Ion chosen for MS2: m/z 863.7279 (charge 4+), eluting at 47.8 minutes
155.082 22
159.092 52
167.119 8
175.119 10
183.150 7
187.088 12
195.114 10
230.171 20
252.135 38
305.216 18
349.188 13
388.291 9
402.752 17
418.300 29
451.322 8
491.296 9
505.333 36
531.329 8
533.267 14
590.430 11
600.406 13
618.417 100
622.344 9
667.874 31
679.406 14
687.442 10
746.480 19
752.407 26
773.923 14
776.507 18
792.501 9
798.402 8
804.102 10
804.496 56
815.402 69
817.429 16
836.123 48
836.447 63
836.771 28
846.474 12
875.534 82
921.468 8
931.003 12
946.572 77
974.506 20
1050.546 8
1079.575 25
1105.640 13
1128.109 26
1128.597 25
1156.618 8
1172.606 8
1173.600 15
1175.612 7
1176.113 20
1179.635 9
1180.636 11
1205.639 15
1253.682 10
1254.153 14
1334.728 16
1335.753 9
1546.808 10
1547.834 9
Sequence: (tmtpro)-LSLWAAPPGPPLSGGLSPDSK(tmtpro)PGGAPSSSR - 99%
Modifications: a TMTpro tag on the N-terminus and a TMTpro tag on K21 | Monoisotopic mass: 3450.8756 Da | Bonds covered: 18 of 29 | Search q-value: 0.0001 | Taxon: Mus musculus | Stretches of unproven order: P11-L12, G14-L16, P18-D19, S20-K21, P22-A25, P26-S27
Peak annotations: b3 618.417; b5 875.534; b6 946.572; y9 815.402; b4 804.496; imm. W 159.092; y24(3+) 836.123; int PPG 252.135; b2 505.333; y11(2+) 667.874; b1 418.300; y21(3+) 752.407; y21(2+) 1128.109; y20(2+) 1079.575; int PG 155.082; y18(2+) 974.506; a4 776.507; whole tag 305.216; y11 1334.728; y14(2+) 817.429; y5 533.267; y13(2+) 773.923; y3 349.188; b3-H2O 600.406; y17(2+) 931.003; a3 590.430; y24(2+) 1253.682; y1 175.119; y13 1546.808; int PP 195.114; int PP-CO 167.119; y22(2+) 1156.618

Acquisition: The sample was prepared from Mus musculus. Recorded for this sample: material: medial prefrontal cortex. The enzyme used for digestion was trypsin. Spectrometer: Orbitrap Fusion Lumos.